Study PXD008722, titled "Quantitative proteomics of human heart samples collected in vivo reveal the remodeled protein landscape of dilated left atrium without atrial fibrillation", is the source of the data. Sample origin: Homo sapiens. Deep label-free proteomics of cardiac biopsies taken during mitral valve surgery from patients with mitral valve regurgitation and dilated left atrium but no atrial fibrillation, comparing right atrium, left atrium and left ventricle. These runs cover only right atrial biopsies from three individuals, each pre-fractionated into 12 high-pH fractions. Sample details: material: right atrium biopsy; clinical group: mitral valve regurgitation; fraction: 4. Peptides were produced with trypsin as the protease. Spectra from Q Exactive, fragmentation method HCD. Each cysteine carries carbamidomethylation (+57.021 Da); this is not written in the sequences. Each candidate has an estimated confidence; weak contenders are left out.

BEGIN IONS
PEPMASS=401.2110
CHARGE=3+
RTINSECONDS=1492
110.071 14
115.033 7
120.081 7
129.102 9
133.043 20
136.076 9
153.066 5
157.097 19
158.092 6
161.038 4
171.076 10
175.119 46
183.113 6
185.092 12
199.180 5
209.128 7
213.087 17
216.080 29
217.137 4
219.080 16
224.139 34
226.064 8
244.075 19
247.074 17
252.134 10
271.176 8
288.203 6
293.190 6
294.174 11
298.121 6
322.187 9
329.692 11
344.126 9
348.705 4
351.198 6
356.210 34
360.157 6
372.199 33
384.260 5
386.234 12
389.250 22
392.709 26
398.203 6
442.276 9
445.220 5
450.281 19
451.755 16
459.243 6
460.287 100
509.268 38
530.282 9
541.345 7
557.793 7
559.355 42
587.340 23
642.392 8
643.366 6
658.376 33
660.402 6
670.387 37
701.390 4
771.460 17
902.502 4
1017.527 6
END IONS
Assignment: SPDMLAHFRK
Probability: 99%
Modifications: none; Molecular formula: C53H84N16O14S; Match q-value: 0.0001; Protein match: AP-1 complex subunit gamma-1 (AP1G1, O43747); Residues: 205-214; Neutral mass: 1200.611 Da; Order not shown by the fragments: F8-K10
Peak identities: 110.071 [imm. H]; 120.081 [imm. F]; 129.102 [y1-H2O]; 157.097 [a2]; 185.092 [b2]; 294.174 [y4^2+]; 322.187 [int(LAH)]; 329.692 [y5^2+]; 344.126 [int(PDM)]; 360.157 [int(DML)]; 372.199 [y9^3+]; 386.234 [y6^2+]; 450.281 [y3]; 451.755 [y7^2+]; 509.268 [y8^2+]; 557.793 [y9^2+]; 587.340 [y4]; 658.376 [y5]; 771.460 [y6]; 902.502 [y7]; 1017.527 [y8]